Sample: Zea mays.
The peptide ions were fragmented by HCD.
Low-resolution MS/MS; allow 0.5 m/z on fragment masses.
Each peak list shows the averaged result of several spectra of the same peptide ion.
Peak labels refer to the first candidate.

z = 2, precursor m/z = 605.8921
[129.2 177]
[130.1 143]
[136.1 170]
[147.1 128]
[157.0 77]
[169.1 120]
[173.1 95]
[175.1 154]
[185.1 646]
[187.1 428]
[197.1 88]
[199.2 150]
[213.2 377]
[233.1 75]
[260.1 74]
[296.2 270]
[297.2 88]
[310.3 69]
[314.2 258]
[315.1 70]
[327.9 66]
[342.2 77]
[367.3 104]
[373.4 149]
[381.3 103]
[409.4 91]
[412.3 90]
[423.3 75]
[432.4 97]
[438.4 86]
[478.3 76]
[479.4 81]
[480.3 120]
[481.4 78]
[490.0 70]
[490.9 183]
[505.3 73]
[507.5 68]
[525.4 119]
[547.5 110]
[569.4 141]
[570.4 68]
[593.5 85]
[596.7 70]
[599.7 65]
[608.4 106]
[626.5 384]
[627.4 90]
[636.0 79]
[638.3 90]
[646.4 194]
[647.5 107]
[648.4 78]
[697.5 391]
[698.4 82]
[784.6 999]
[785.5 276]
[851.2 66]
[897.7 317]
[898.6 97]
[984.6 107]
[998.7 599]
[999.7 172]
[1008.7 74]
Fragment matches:
- 129.2: y1-H2O
- 147.1: y1
- 185.1: a2
- 213.2: b2
- 260.1: y2
- 296.2: b3-H2O
- 314.2: b3
- 373.4: y3
- 409.4: b4-H2O
- 569.4: y5
- 570.4: y5 M+1
- 626.5: y6
- 627.4: y6 M+1
- 697.5: y7
- 698.4: y7 M+1
- 784.6: y8
- 785.5: y8 M+1
- 897.7: y9
- 898.6: y9 M+1
- 998.7: y10
- 999.7: y10 M+1
Matches: {"VLTLSAGPVLLK": 0.99}
Mods: none; Elemental formula: C57H103N13O15; Theoretical neutral mass: 1209.7697 Da; Backbone bonds with an ion: 9 of 11